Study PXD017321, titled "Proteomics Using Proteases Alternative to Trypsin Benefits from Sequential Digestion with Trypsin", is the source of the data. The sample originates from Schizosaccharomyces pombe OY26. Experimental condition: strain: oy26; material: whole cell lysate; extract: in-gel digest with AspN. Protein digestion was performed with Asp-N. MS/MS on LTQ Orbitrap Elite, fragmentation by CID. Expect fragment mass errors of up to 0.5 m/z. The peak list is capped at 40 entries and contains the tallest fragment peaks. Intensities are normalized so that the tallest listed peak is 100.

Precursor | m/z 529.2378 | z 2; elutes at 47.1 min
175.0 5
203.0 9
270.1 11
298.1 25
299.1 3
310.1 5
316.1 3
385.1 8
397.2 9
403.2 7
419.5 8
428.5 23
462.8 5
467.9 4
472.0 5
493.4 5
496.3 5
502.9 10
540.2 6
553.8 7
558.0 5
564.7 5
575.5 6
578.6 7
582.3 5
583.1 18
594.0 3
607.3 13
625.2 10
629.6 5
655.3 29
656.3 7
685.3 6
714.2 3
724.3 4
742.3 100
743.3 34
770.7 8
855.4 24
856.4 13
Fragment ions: 310.1 -> y2 +YK; 397.2 -> y3 +S; 655.3 -> y5 +EE; 742.3 -> y6 +S; 855.4 -> y7 +L; 428.5 -> y7++; 203.0 -> b2 +DS; 316.1 -> b3 +L; 403.2 -> b4 +S; 724.3 -> y6-H2O; 298.1 -> b3-H2O; 385.1 -> b4-H2O; 656.3 -> y5 isotope; 743.3 -> y6 isotope; 856.4 -> y7 isotope
Putative peptide: DSLSEESYK, probability 0.99
PTMs: none
Formula: C44H68N10O20
Bonds covered: 5 of 8
Neutral mass: 1056.461 Da